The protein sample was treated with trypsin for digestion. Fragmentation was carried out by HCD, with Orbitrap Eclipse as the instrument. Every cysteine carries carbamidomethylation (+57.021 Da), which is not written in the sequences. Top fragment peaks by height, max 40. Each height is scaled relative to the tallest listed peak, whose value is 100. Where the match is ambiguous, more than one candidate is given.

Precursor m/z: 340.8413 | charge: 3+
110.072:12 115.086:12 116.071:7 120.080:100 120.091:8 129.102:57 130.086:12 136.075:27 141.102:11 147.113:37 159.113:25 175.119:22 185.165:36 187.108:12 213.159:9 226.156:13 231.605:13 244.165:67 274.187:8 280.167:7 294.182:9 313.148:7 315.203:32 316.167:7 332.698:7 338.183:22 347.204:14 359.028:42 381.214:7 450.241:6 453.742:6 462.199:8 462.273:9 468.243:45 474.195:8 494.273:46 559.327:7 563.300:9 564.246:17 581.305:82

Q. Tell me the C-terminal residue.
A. Lysine, K.

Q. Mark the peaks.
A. y1 +K = 147.113; y2 +P = 244.165; y3 +A = 315.203; y4 +F = 462.273; y5 +P = 559.327; y5++ = 280.167; b4 = 462.199; b4++ = 231.605; y1-H2O = 129.102; y1-NH3 = 130.086; y2-H2O = 226.156; PFA internal = 316.167; F immonium = 120.080

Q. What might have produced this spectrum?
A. MKSDPFAPK (90%)

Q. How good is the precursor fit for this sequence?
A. Since the calculated m/z is 340.8443, the error works out to -8.7 ppm.